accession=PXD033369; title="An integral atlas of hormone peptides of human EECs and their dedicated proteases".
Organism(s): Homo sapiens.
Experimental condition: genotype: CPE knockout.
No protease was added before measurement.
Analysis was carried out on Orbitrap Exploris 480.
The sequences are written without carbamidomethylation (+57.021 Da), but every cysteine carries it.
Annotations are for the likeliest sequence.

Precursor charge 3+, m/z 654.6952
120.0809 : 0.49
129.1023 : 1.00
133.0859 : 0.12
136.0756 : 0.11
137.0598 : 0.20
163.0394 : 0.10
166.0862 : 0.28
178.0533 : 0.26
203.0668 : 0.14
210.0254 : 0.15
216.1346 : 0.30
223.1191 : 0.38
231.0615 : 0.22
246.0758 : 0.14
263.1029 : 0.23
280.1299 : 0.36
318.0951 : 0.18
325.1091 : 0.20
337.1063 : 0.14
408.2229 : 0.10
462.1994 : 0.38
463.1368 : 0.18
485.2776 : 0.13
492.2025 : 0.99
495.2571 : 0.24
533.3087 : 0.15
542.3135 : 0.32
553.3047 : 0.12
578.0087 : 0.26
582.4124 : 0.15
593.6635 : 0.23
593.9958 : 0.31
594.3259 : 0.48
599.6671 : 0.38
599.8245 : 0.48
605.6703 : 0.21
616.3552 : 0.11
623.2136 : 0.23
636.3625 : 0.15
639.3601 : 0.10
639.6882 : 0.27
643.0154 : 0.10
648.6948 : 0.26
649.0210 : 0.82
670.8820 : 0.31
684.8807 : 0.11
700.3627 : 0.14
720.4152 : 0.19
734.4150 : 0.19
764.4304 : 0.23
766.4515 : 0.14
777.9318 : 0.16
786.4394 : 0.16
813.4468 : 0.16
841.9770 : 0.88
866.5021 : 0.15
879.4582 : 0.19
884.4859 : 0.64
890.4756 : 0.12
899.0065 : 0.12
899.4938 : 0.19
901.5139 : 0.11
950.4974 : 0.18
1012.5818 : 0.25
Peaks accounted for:
y1	166.09
y2	280.13
y3	408.22
y4	495.26
y5	594.33
y7	764.43
y8	879.46
y9	950.50
y14^2	766.45
y16^2	866.50
y16^3	578.01
y17^3	616.36
b2	231.06
b3	318.10
b6	700.36
b7	813.45
b8	884.49
b9	1012.58
b10^2	542.31
b11^2	599.82
b13^2	684.88
b14^2	734.42
b15^2	777.93
b16^2	841.98
b17^2	899.01
y2-17	263.10
b10-18^2	533.31
a2	203.07
p-18^3	648.69
p-17^3	649.02
int. SK	216.13
immonium F	120.08
Assignment: DDSILRLAKADGIVSKNF (99%)
Molecular formula: C86H144N24O28
Calculated mass: 1961.0582 Da
Precursor mass error: +2.8 ppm
Share of listed intensity explained: 53%
Backbone bonds with an ion: 15 of 17
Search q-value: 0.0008
Protein match: Small ribosomal subunit protein eS21 (RPS21, P63220)
Residues: 66-83
Organism: Homo sapiens
Precursor neutral mass: 1961.064 Da